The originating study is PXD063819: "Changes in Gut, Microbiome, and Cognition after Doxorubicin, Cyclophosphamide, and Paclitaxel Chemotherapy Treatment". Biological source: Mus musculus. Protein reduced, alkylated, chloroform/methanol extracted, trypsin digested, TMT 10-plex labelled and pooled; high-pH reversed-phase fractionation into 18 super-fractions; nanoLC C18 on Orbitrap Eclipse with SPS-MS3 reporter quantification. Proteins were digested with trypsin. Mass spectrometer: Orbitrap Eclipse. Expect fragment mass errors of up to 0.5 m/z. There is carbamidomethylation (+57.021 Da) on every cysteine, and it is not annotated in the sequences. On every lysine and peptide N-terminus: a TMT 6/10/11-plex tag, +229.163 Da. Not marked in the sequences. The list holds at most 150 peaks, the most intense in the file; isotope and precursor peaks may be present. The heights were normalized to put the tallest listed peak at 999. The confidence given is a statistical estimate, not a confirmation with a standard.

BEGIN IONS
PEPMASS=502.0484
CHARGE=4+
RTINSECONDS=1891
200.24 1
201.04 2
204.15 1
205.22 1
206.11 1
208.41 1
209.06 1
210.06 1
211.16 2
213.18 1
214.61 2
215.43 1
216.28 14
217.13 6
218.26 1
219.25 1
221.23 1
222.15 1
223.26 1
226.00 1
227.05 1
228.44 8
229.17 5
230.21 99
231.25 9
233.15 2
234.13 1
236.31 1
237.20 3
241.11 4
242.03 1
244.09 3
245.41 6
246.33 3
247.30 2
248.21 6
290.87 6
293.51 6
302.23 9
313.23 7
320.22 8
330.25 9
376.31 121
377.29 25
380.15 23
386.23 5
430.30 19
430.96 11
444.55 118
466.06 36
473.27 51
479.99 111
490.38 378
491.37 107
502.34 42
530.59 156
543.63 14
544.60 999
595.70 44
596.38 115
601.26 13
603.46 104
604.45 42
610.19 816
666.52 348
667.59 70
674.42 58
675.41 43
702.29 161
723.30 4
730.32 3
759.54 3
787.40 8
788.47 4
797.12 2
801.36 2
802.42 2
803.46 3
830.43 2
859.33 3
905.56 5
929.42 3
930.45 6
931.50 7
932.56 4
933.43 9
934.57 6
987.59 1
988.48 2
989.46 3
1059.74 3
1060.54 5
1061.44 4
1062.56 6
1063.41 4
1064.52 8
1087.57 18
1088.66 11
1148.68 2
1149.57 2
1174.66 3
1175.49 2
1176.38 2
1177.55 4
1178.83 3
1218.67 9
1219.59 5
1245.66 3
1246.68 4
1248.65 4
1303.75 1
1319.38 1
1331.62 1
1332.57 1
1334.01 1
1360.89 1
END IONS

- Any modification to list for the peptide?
  No, none.

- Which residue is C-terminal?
  Lysine, K.

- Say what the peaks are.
  m/z 544.60: b6 2+
m/z 610.19: b7 2+
m/z 490.38: y2
m/z 666.52: b8 2+
m/z 702.29: b9 2+
m/z 376.31: y1
m/z 444.55: b4 2+
m/z 479.99: b5 2+
m/z 491.37: y2 isotope
m/z 603.46: y3
m/z 674.42: y4
m/z 473.27: y2-NH3
m/z 604.45: y3 isotope
m/z 377.29: y1 isotope

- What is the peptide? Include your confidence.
    GKNEAEMLAINK (confidence 0.99)

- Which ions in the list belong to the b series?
  b4, b5, b6, b7, b8 and b9.